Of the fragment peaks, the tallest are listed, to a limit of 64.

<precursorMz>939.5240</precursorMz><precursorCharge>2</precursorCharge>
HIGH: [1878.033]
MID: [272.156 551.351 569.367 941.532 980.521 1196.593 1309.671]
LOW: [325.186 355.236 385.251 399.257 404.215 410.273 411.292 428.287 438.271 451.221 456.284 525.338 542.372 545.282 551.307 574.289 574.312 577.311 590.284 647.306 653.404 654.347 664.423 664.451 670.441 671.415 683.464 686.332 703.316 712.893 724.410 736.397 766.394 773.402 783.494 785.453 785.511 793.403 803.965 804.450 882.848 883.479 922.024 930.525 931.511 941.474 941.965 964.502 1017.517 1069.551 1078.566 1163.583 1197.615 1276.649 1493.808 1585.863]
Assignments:
mz,ion
404.215,y3
736.397,y6
883.479,y7
980.521,y8
1196.593,y10
1309.671,y11
1493.808,y13
272.156,b3
385.251,b4
456.284,b5
569.367,b6
783.494,b8
590.284,y10-NH3++
438.271,b5-H2O
551.351,b6-H2O
664.451,b7-H2O
1585.863,b15-H2O
428.287,a5
930.525,parent-H2O++
1878.033,parent
577.311,PFGKF internal
ID: GTILAIITDPFGKFEQK (99%)
Modifications: none | Chemical formula: C88H140N20O25 | Error: +1.9 ppm | Bond coverage: 10 of 16 | Precursor neutral mass: 1877.033 Da | Residues whose order the peaks leave open: G1-I3, G12-F14, E15-K17

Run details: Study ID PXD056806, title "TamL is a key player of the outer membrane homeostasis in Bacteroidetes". Derived from Flavobacterium johnsoniae. Recorded for this sample: medium: CYE medium. Enzymatic digestion was performed using trypsin. Measurements were performed with timsTOF Pro as the instrument.